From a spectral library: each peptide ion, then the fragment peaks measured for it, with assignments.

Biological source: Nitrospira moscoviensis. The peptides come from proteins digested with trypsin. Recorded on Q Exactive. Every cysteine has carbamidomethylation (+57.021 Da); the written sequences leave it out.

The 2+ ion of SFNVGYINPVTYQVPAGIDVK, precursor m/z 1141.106
```text
169.133   6
186.124   8 = int(NV-CO)
207.113   12 = a(2)
214.119   10 = int(NV)
226.119   5 = int(PAG)
235.108   12 = b(2)
246.182   10 = y(2)
262.119   7 = int(FN)
271.141   6 = int(NVG)
280.167   5
311.208   5
320.161   6 = int(VGY)
349.152   22 = b(3)
361.209   11 = y(3)
393.179   5 = int(TYQ)
436.221   6
448.219   8 = b(4)
454.231   27 = int(PAGID)
470.206   7
487.232   7 = b(5)-H2O
488.221   7 = b(5)-NH3
531.317   7 = y(5)
553.296   12 = int(PAGIDV)
589.303   10 = int(PVTYQ)
623.289   6
650.299   6 = b(6)-H2O
651.281   9 = b(6)-NH3
668.307   8 = b(6)
688.369   13 = int(PVTYQV)
699.405   100 = y(7)
764.370   6 = b(7)-NH3
798.479   12 = y(8)
802.409   5
909.503   8 = y(9)-NH3
1089.593   7 = y(10)
1109.051   5
1190.645   7 = y(11)
1386.769   19 = y(13)
1500.805   6 = y(14)
1501.826   8
```
ID confidence: confident

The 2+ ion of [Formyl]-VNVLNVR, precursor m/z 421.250
```text
70.066   21
72.082   62 = immonium V
74.061   8
84.082   6
86.097   37 = immonium L/I
87.056   37 = immonium N
88.040   5
100.076   26 = a(1)
110.072   5
120.081   14
123.081   6
127.087   7
128.071   17 = b(1)
129.103   10
136.076   11
141.103   5
158.093   3 = y(1)-NH3
169.098   5
175.120   27 = y(1)
186.124   8
195.100   100
199.145   4
209.080   5
214.119   7 = a(2)
224.104   11 = b(2)-H2O
228.135   6 = int(LN)
242.114   34 = b(2)
249.110   14
257.162   7 = y(2)-NH3
274.188   4 = y(2)
278.152   7
296.159   8
313.188   6 = a(3)
341.182   4 = b(3)
371.204   5 = y(3)-NH3
388.231   27 = y(3)
404.197   4
484.290   3 = y(4)-NH3
501.316   48 = y(4)
600.385   10 = y(5)
```
ID confidence: fairly confident